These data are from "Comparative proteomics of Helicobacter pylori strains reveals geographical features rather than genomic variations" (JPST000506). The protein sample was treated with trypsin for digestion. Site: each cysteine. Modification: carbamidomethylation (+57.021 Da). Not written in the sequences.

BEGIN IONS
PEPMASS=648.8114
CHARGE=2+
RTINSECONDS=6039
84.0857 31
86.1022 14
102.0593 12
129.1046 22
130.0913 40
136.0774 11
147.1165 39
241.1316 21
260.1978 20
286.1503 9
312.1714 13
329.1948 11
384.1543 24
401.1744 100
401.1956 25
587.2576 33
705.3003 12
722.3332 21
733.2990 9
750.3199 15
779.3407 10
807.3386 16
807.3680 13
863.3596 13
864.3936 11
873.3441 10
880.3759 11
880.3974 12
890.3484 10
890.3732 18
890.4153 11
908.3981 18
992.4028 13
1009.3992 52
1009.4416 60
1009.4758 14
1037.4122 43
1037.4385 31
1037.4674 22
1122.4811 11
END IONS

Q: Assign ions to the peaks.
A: 136.0774 -> immonium Y, 260.1978 -> y2, 286.1503 -> b2, 384.1543 -> b3-NH3, 401.1744 -> b3, 587.2576 -> b4, 733.2990 -> b5-NH3, 750.3199 -> b5, 807.3386 -> b6, 880.3974 -> a7, 890.3732 -> b7-H2O, 908.3981 -> b7, 1009.4416 -> a8, 1037.4385 -> b8

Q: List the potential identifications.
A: {"REDWYGTELK": "near certain"}